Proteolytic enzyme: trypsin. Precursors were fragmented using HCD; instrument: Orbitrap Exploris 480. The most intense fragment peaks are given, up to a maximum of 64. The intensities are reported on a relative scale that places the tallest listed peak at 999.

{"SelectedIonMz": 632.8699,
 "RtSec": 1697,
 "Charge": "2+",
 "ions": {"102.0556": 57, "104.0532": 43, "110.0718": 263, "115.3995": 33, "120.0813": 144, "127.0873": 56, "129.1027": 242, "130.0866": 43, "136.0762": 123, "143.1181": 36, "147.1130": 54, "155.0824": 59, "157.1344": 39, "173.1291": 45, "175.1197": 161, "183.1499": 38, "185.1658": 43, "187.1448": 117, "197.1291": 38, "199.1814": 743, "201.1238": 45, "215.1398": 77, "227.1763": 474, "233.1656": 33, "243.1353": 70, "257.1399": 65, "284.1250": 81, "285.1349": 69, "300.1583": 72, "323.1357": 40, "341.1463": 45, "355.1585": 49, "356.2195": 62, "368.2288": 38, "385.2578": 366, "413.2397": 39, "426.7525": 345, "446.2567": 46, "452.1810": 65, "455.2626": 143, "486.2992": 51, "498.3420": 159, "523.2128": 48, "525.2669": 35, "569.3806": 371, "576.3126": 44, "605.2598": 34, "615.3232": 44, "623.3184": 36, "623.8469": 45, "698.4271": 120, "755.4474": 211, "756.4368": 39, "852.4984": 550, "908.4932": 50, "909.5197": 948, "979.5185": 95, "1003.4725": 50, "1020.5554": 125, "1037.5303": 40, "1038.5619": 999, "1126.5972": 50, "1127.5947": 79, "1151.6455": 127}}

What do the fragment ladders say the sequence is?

The neutral mass of the precursor (m/z 632.8699, 2+) is 1263.725 Da.

y ions in order from the C-terminus, measured from water plus a proton (19.018):
y1 175.1197: +156.1019 = R
y3 385.2578: +210.1381 = possibly L/I + P
y4 498.3420: +113.0842 = L/I
y5 569.3806: +71.0386 = A
y6 698.4271: +129.0465 = E
y7 755.4474: +57.0203 = G
y8 852.4984: +97.0510 = P
y9 909.5197: +57.0213 = G
y10 1038.5619: +129.0422 = E
y11 1151.6455: +113.0836 = L/I
From the final y ion to the full peptide (MH+): 113.09 = L/I

b series, read from the N-terminus, starting from a proton (1.007):
b2 227.1763: +226.1690 = perhaps L/I + L/I
b3 356.2195: +129.0432 = E
b4 413.2397: +57.0202 = G

Together the steps give LLEGPGEAL<210.1381>R, with each open stretch written as its mass. I and L are not distinguished.

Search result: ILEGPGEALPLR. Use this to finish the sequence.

- PL: calculated 210.137, observed 210.1381
Whole peptide: calculated 1263.719 Da, measured 1263.725.

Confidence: 0.99
Identified fragments: 102.0556 = Imm-E, 127.0873 = int(GP-CO), 155.0824 = int(GP), 175.1197 = y1, 199.1814 = a2, 215.1398 = int(LE-CO), 227.1763 = b2, 243.1353 = int(LE), 284.1250 = int(EGP), 300.1583 = int(LEG), 341.1463 = int(EGPG), 356.2195 = b3, 368.2288 = y3-NH3, 385.2578 = y3, 413.2397 = b4, 426.7525 = y8^2, 446.2567 = y9-H2O^2, 455.2626 = y9^2, 498.3420 = y4, 569.3806 = y5, 698.4271 = y6, 755.4474 = y7, 852.4984 = y8, 909.5197 = y9, 1020.5554 = y10-H2O, 1038.5619 = y10, 1151.6455 = y11